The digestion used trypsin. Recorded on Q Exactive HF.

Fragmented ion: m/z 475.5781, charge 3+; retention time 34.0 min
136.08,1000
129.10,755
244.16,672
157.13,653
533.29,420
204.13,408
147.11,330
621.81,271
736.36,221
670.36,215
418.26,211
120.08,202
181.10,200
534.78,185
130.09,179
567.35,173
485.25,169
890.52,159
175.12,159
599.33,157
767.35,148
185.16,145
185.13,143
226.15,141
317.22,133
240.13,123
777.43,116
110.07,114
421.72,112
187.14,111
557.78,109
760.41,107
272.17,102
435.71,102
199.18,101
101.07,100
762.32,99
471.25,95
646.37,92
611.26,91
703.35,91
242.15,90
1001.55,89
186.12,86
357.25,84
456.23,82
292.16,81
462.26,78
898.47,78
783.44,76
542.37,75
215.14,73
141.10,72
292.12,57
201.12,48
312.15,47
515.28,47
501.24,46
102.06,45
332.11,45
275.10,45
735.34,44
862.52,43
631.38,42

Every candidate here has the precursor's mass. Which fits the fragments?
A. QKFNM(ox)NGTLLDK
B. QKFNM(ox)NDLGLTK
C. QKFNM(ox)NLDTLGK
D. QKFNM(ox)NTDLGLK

C; QKFNM(ox)NLDTLGK. Series b and y, matched ions: 3 for A, 4 for B, 7 for C and 4 for D.

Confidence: 99%
Interpreted peaks: y(1) = 147.11, y(2) = 204.13, y(3) = 317.22, y(4) = 418.26, y(5) = 533.29, y(6) = 646.37, y(7) = 760.41, y(1)-H2O = 129.10, y(1)-NH3 = 130.09, y(2)-H2O = 186.12, y(4)-NH3++ = 201.12, y(5)-H2O = 515.28, b(2)-NH3 = 240.13, b(2)-H2O++ = 120.08, b(4)-NH3 = 501.24, b(6)-NH3 = 762.32, a(1) = 101.07